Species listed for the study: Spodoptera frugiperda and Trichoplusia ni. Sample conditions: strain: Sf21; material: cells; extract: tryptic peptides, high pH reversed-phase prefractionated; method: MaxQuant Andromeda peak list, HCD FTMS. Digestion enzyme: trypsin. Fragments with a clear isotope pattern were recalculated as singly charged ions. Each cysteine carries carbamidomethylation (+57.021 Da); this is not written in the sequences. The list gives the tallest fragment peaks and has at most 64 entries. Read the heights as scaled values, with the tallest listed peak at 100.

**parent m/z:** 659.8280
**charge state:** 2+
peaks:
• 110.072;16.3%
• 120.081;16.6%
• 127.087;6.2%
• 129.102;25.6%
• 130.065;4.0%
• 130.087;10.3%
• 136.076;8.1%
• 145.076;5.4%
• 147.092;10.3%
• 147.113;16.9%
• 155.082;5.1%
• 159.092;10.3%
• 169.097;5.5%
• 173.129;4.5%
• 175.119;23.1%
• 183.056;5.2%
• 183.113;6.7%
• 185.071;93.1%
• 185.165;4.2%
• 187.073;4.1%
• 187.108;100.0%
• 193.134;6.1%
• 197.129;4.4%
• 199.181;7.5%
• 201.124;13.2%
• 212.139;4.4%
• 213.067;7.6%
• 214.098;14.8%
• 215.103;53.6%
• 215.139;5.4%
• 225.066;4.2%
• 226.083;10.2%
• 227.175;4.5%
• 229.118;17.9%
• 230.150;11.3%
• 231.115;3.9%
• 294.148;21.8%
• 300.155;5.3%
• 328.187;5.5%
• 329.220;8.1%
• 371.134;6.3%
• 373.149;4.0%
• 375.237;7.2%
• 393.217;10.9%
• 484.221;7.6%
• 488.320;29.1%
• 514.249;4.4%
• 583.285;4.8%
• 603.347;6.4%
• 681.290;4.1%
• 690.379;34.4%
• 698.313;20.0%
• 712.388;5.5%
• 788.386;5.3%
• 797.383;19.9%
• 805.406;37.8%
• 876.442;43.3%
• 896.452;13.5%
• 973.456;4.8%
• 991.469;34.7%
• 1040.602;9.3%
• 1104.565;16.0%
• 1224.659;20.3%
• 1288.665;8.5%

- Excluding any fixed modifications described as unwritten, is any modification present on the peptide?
  Yes. Modification entry: deamidation on N6.

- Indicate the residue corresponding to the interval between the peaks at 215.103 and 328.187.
  The observed gap, 113.084, agrees with the residue mass of leucine or isoleucine (L/I), 113.084.

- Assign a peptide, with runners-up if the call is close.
  DVLDAN(deam)SDLSIR
Probability: 0.99
Lower-ranked matches: none found

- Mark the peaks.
  a2 (187.108), b2 (215.103), y8 (876.442), y7 (805.406), y9 (991.469), y6 (690.379), y4 (488.320), y1 (175.119), int(LD) (229.118), int(LS) (201.124), y3 (375.237), int(LS-H2O) (183.113), y5 (603.347), b3 (328.187), y7-NH3 (788.386), int(LDA) (300.155), y9-H2O (973.456), int(LS-CO) (173.129), b5 (514.249), int(DA) (187.073)

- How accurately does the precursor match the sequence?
  Theory gives m/z 659.8279; the error is then +0.2 ppm.

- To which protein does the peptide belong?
  Endoplasmin (LOC118262141, A0A9R0EES5, Spodoptera frugiperda), residues 127 to 138 (not unique: other genes encoding it, 2).

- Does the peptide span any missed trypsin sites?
  Zero missed sites.